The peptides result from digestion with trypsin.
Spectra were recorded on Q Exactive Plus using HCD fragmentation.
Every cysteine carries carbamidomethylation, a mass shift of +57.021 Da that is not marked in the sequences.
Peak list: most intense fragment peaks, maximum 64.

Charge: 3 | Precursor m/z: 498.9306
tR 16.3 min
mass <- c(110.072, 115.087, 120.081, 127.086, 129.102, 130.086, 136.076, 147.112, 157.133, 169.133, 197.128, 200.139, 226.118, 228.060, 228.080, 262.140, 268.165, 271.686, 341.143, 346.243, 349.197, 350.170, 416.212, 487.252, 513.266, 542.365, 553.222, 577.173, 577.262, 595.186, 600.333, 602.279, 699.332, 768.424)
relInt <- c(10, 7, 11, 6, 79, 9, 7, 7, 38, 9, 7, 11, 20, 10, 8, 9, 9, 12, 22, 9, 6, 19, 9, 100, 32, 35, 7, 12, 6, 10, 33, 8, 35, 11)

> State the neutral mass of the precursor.
The neutral mass is 1493.770 Da, from (m/z − 1.00728) × 3.

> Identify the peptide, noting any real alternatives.
AIKTGEPVPDPQDK
Confidence in the match: 0.99

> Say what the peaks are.
129.102 (y1-H2O), 130.086 (y1-NH3), 147.112 (y1), 157.133 (a2), 169.133 (int. PV-CO), 197.128 (int. PV), 226.118 (int. PQ), 262.140 (y2), 341.143 (int. DPQ), 349.197 (b7²⁺), 350.170 (y6²⁺), 416.212 (int. KTGE), 487.252 (y4), 553.222 (int. PDPQD), 600.333 (b6), 602.279 (y5), 699.332 (y6)

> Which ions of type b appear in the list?
b6 and b7.